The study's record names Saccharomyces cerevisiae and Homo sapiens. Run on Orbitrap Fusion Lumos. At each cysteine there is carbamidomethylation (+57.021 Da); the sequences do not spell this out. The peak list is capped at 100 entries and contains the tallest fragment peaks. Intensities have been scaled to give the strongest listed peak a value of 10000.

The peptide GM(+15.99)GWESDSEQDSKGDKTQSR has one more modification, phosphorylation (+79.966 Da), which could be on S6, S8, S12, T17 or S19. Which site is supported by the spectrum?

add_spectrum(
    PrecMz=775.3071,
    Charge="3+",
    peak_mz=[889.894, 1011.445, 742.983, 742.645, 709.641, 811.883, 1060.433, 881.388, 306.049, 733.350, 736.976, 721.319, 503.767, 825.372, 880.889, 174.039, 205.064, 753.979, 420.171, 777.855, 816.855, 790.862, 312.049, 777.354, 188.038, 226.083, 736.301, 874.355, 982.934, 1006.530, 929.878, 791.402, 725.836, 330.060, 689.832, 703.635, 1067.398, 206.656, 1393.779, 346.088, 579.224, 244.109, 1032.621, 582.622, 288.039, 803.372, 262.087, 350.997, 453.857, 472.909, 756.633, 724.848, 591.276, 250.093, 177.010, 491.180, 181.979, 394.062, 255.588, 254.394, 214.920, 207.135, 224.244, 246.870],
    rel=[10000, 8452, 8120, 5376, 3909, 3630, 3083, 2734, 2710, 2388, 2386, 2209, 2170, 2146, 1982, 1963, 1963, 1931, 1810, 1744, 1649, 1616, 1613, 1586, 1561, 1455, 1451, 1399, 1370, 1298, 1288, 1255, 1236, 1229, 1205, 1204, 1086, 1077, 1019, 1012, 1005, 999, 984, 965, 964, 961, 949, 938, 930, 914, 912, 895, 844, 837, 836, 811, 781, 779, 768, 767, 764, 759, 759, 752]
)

Supporting ion data: y13²⁺ at 733.350 and y14²⁺ at 790.862. Fit: S6, not S8. It is S6, and not S12, that fits y9²⁺ at 503.767, y13²⁺ at 733.350 and y14²⁺ at 790.862. A fit to y9²⁺ at 503.767, y13²⁺ at 733.350 and y14²⁺ at 790.862 is obtained with S6 and not with T17. site: S6 | peptide: GM(+15.99)GWES(+79.97)DSEQDSKGDKTQSR.

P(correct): 98%
Peaks accounted for:
205.064,b2
262.087,b3
503.767,y9²⁺
689.832,y12²⁺
733.350,y13²⁺
742.645,p-H3PO4³⁺
742.983,p-H3PO4³⁺ M+1
753.979,p-CH4SO³⁺
790.862,y14²⁺
791.402,y7
825.372,y15-H3PO4²⁺
874.355,y15²⁺
889.894,y16-H3PO4²⁺
929.878,y16-H2O²⁺
1006.530,y9
1011.445,y18-H3PO4²⁺
1060.433,y18²⁺